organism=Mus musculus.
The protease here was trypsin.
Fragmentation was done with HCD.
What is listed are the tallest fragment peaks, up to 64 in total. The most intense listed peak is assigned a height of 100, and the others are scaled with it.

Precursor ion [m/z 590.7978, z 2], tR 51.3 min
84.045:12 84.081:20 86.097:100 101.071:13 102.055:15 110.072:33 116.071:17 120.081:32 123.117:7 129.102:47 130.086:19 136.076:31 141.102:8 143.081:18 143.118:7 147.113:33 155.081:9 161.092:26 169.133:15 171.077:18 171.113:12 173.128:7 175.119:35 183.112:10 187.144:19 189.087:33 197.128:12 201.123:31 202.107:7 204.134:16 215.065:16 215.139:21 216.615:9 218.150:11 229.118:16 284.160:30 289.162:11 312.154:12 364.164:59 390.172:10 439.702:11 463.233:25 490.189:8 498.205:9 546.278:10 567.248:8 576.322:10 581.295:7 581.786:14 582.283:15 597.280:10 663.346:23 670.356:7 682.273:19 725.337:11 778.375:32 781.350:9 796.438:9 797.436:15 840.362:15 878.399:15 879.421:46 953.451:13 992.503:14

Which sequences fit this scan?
{"STLSLSEVC(cam)GK": "confident, 99%"}

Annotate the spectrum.
147.113 -> y1; 204.134 -> y2; 364.164 -> y3; 463.233 -> y4; 879.421 -> y8; 992.503 -> y9; 189.087 -> b2; 129.102 -> y1-H2O; 130.086 -> y1-NH3; 171.077 -> b2-H2O; 284.160 -> b3-H2O; 161.092 -> a2; 581.786 -> precursor-H2O^2+; 582.283 -> precursor-NH3^2+; 84.045 -> E-H2O immonium; 84.081 -> K-NH3 immonium; 86.097 -> L/I immonium; 102.055 -> E immonium
Probably co-isolated: EVLDQVC(cam)YR, charge 2, m/z 591.28; its peaks: 175.119 -> y1; 229.118 -> b2; 597.280 -> y4; 725.337 -> y5; 840.362 -> y6; 953.451 -> y7